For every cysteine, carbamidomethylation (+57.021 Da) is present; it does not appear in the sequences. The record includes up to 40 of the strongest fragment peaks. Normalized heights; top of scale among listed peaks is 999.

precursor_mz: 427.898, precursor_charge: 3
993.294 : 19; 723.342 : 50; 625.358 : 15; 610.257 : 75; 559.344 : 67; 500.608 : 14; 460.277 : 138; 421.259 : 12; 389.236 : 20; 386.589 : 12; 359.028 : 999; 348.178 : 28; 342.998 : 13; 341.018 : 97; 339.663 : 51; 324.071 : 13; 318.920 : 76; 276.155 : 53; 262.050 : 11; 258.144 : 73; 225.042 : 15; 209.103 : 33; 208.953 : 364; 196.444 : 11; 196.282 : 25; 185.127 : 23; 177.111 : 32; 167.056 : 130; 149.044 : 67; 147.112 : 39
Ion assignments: 147.112 is y1 | 258.144 is y2-H2O | 276.155 is y2 | 389.236 is y3 | 460.277 is y4 | 559.344 is y5 | 610.257 is b6 | 723.342 is b7
Ranking:
1. SAAHDQIVALEK: almost certain
Chemical formula: C55H92N16O19
Bond coverage: 6 of 11
From protein: Nuclear anchorage protein 1 (anc-1, Q9N4M4)
Species: Caenorhabditis elegans
Measured neutral mass: 1280.672 Da
Order taken from the database: S1-Q6

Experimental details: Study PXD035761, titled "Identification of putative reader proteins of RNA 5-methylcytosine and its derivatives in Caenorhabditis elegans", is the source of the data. Sample species: Caenorhabditis elegans. The peptides result from digestion with trypsin. Instrument | Q Exactive. Fragment m/z values are singly charged equivalents where a charge could be assigned, and as recorded otherwise.